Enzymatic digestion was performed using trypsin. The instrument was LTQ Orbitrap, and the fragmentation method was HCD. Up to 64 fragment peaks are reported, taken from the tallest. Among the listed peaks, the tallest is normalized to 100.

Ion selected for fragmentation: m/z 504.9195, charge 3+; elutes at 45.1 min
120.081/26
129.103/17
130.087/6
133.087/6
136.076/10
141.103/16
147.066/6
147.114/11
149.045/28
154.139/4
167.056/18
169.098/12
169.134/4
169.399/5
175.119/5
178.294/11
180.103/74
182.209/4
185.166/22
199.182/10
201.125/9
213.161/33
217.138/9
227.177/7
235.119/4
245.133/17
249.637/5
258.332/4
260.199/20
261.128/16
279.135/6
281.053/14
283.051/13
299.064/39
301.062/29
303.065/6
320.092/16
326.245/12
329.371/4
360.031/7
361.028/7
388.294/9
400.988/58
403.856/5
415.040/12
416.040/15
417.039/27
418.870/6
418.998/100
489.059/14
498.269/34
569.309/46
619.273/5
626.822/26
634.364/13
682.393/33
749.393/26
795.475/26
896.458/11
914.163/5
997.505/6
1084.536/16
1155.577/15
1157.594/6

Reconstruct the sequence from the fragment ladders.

With m/z 504.9195 and charge 3+, the precursor has a neutral mass of 1511.737 Da.

y series from the C-terminal end, starting value H2O + H+ (19.018):
y1 147.114: +128.096 = K
y2 260.199: +113.085 = L/I
y3 388.294: +128.095 = K
y5 634.364: +246.070 = tentatively D + M, order unknown
y6 749.393: +115.029 = D
y7 896.458: +147.065 = F
y8 997.505: +101.047 = T
y9 1084.536: +87.031 = S
y10 1155.577: +71.041 = A
Going from the last y ion to the whole peptide (MH+): 357.17 = an open gap

Putting the steps together: (357.17 Da)ASTFD(246.070 Da)KLK. This is not a full sequence. Leu and Ile weigh the same, so both are written L.

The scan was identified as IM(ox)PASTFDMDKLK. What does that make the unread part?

The gap of 357.17 is IM(ox)P, calculated 357.172.
The gap of 246.070 is MD, calculated 246.067.
Its calculated mass is 1511.736 Da, and the precursor gives 1511.737.

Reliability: secure
Peak assignments: 120.08: immonium F, 129.10: y1-H2O, 130.09: y1-NH3, 147.11: y1, 260.20: y2, 261.13: b2, 388.29: y3, 626.82: y11++, 634.36: y5, 749.39: y6, 896.46: y7, 997.51: y8, 1084.54: y9, 1155.58: y10